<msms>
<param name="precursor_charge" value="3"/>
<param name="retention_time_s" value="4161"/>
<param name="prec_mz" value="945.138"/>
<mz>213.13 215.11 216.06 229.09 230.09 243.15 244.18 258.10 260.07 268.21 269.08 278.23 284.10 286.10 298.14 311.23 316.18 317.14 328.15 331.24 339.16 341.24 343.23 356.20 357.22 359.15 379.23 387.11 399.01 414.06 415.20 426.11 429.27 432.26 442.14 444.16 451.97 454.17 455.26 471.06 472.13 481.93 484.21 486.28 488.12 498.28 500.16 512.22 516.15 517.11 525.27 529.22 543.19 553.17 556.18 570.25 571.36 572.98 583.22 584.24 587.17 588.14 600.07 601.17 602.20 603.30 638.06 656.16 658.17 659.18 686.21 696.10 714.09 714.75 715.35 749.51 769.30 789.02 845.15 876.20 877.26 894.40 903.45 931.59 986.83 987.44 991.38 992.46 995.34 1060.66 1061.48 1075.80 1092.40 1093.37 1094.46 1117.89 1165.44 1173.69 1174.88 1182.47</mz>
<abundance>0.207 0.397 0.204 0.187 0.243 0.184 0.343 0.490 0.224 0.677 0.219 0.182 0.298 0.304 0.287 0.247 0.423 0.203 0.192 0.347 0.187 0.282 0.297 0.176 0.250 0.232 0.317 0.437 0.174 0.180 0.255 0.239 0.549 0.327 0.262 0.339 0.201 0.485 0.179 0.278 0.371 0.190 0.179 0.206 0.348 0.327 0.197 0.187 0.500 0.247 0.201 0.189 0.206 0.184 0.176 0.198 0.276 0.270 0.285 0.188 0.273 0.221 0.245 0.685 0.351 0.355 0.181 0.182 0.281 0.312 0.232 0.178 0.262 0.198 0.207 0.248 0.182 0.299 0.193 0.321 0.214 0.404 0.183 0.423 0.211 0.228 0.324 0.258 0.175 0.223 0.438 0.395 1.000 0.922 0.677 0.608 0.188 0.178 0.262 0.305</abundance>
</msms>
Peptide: LTAWELMQGGIDVTLITDSMAAHTMK (prob. 99%)
Modified residues: none; Calculated monoisotopic mass: 2832.3860 Da; Intensity explained: 27%; Bond coverage: 13 of 25; Protein: Methylthioribose-1-phosphate isomerase (mtnA, O31662); Protein positions: 203-228; Species: Bacillus subtilis; Observed mass: 2832.392 Da; Stretches of unproven order: L1-T2, M7-L15, S19-M20, T24-K26
Peak labels: b2 = 215.11 | a3 = 258.10 | y2-H2O = 260.07 | b3 = 286.10 | y3 = 379.23 | b4-H2O = 454.17 | b4-H2O iso1 = 455.26 | b4 = 472.13 | y4 = 516.15 | y5 = 587.17 | b5 = 601.17 | b5 iso1 = 602.20 | y11^2 = 603.30 | y6 = 658.17 | y8 = 876.20 | y8 iso1 = 877.26 | y9 = 991.38 | y9 iso1 = 992.46 | y20^2 = 1060.66 | y10 = 1092.40 | b11-H2O = 1182.47

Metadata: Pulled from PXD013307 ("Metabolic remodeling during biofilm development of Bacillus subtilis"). Organism(s): Bacillus subtilis subsp. subtilis NCIB 3610 = ATCC 6051 = DSM 10. Protein digestion was performed with trypsin. Fragmentation was carried out by HCD. Fragments were measured at unit resolution, so match them within 0.5 m/z.